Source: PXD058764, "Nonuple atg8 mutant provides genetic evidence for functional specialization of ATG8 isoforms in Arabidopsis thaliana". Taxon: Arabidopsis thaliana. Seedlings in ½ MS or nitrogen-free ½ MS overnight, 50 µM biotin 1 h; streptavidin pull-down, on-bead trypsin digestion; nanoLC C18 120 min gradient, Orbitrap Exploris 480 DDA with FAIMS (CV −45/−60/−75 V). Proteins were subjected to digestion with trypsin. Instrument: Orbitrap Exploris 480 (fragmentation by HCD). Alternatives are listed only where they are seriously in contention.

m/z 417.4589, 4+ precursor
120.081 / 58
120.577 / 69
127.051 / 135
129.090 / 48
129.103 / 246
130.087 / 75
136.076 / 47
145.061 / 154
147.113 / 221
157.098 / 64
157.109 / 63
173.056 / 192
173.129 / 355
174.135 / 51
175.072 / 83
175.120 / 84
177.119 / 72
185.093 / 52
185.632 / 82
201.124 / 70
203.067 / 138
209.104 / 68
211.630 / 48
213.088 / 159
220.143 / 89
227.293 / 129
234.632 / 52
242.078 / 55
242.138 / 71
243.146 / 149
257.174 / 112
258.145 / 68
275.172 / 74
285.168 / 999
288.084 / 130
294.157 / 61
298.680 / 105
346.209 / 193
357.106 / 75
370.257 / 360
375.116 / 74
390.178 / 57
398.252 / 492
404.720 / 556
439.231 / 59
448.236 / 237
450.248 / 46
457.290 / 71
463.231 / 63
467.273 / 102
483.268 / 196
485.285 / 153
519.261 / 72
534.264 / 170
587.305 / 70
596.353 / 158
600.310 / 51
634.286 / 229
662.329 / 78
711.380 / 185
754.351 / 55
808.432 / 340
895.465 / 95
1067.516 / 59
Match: RQLSN(+0.98)GDSPDIHAQK
ID confidence: 99%
Modifications: deamidation on N5
Theoretical neutral mass: 1665.8071 Da
Matched intensity: 82%
Bonds covered: 12 of 14
Observed mass: 1665.806 Da
Identified fragments:
y1	147.11
y2	275.17
y3	346.21
y4	483.27
y4++	242.14
y5	596.35
y5++	298.68
y6	711.38
y7	808.43
y7++	404.72
y8	895.47
y8++	448.24
y10	1067.52
y10++	534.26
b2	285.17
b3	398.25
b4	485.29
b4++	243.15
b5	600.31
y1-H2O	129.10
y1-NH3	130.09
y2-NH3	258.15
y8-H2O++	439.23
b4-H2O	467.27
b4-NH3++	234.63
b7-H2O	754.35
a2	257.17
a3	370.26
a4	457.29
int. N(+0.98)G-CO	145.06
int. SP-CO	157.10
int. N(+0.98)G	173.06
int. LS-CO	173.13
int. SN(+0.98)-CO	175.07
int. SP	185.09
int. LS	201.12
int. SN(+0.98)	203.07
int. HA	209.10
int. PD	213.09
int. N(+0.98)GD	288.08
int. SN(+0.98)GD	375.12
int. IHAQ	450.25
int. PDIH	463.23
int. PDIHAQ	662.33